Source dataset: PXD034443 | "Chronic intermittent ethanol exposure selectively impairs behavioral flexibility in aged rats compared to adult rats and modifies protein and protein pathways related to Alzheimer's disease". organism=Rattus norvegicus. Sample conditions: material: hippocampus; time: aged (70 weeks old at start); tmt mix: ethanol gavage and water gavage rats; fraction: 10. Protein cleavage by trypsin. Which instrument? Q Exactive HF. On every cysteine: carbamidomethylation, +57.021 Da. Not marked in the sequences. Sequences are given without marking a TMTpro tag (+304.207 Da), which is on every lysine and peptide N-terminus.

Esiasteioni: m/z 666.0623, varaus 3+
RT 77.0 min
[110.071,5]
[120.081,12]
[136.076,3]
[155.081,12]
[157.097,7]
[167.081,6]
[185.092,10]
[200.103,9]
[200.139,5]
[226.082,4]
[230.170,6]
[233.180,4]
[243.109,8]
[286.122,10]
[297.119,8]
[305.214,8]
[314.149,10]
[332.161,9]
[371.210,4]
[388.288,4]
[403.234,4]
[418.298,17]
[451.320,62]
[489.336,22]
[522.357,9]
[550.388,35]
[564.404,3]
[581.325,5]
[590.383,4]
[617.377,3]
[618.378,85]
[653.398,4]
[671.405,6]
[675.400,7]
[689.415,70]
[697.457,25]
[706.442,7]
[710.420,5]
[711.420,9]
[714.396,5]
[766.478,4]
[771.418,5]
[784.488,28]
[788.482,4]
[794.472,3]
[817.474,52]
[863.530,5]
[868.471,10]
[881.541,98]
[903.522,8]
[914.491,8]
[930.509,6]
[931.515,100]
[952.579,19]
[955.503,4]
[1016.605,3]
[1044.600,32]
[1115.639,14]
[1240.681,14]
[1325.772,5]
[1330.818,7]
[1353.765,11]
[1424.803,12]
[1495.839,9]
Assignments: 120.081: F immonium | 157.097: internal-PS-CO | 167.081: internal-PS-H2O | 185.092: internal-PS | 200.103: internal-AQ | 243.109: internal-QN | 305.214: whole tag | 314.149: internal-PSF-H2O | 332.161: internal-PSF | 418.298: b1 | 451.320: y1 | 489.336: b2 | 550.388: y2 | 590.383: a3 | 618.378: b3 | 671.405: b4-H2O | 689.415: b4 | 697.457: y3 | 766.478: y4-H2O | 784.488: y4 | 817.474: b5 | 863.530: y5-H2O | 881.541: y5 | 903.522: a6 | 914.491: b6-NH3 | 931.515: b6 | 952.579: y6 | 1016.605: a7 | 1044.600: b7 | 1115.639: b8
Hits:
- LAEAQNIAPSFVK, 99%
PTMs: only the fixed ones | Formula: C79[13C]14H152N18[15N]4O25 | Error: +0.0 ppm | Share of listed intensity explained: 78% | Cleavages seen: 12 of 12 | Protein's organism: Rattus norvegicus